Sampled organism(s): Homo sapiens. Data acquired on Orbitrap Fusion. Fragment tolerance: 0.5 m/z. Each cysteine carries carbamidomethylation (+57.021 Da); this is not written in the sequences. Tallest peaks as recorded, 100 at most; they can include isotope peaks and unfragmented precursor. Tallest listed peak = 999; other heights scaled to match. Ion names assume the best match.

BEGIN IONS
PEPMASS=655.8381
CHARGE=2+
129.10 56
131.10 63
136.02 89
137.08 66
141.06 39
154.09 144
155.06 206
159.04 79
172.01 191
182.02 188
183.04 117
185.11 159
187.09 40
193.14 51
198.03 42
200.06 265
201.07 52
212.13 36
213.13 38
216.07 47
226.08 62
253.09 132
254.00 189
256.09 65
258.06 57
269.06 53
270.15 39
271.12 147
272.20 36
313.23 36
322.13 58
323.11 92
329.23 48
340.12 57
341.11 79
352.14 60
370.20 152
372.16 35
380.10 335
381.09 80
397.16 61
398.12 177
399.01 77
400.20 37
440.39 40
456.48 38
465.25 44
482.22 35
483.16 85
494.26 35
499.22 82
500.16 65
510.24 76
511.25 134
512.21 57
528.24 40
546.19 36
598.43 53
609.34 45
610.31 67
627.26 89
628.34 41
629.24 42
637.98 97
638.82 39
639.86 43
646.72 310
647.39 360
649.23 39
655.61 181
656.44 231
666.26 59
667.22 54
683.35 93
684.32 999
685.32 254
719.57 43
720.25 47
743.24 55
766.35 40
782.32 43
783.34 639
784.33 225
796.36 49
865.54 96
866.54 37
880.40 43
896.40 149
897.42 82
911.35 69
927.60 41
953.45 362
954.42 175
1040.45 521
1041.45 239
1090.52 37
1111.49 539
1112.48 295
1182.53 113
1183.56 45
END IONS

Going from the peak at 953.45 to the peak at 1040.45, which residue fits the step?
They sit 87.00 apart, and that matches serine (S) (residue mass 87.03).

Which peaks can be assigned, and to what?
[(185.11, "y_1"), (256.09, "y_2"), (370.20, "y_3"), (499.22, "y_4"), (684.32, "y_6"), (783.34, "y_7"), (896.40, "y_8"), (953.45, "y_9"), (1040.45, "y_10"), (1111.49, "y_11"), (1182.53, "y_12"), (200.06, "b_2"), (271.12, "b_3"), (528.24, "b_6"), (352.14, "y_3-H2O"), (482.22, "y_4-NH3"), (766.35, "y_7-NH3"), (182.02, "b_2-H2O"), (253.09, "b_3-H2O"), (254.00, "b_3-NH3"), (340.12, "b_4-H2O"), (341.11, "b_4-NH3"), (397.16, "b_5-H2O"), (398.12, "b_5-NH3"), (510.24, "b_6-H2O"), (511.25, "b_6-NH3"), (172.01, "a_2"), (627.26, "y_5 or b_7"), (646.72, "p-H2O++"), (512.21, "b_6-NH3 13C"), (685.32, "y_6 13C"), (784.33, "y_7 13C"), (897.42, "y_8 13C"), (954.42, "y_9 13C"), (1041.45, "y_10 13C"), (1112.48, "y_11 13C"), (1183.56, "y_12 13C")]

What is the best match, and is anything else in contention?
QAASGLVGQENAR[Label:13C(6)15N(4)]
How sure: 0.99

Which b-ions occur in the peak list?
b2, b3 and b6.

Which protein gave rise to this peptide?
RuvB-like 1 (RUVBL1, Q9Y265), residues 34 to 46.

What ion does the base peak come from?
m/z 684.32 is labelled y_6, which refers to the last 6 residues (GQENAR), charge 1+.